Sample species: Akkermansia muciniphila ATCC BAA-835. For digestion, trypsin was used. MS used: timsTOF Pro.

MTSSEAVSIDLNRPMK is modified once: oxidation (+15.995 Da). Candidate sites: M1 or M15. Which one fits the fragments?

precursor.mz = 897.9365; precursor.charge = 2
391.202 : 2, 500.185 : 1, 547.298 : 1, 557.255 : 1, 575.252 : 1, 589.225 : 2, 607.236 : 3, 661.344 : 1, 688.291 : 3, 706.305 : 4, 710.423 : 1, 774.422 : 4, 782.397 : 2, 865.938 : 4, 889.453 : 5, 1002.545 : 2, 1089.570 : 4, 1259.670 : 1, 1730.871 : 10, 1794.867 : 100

The answer is M15, corresponding to MTSSEAVSIDLNRPM[Oxidation]K. A fit to b7 at 706.305, y6 at 774.422 and y7 at 889.453 is obtained with M15 and not with M1.

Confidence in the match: very strong
Fragment assignments: 391.20 (y3); 547.30 (y4); 661.34 (y5); 774.42 (y6); 889.45 (y7); 1002.55 (y8); 1089.57 (y9); 1259.67 (y11); 607.24 (b6); 706.31 (b7); 589.23 (b6-H2O); 688.29 (b7-H2O); 865.94 (precursor-CH4SO++); 1794.87 (precursor)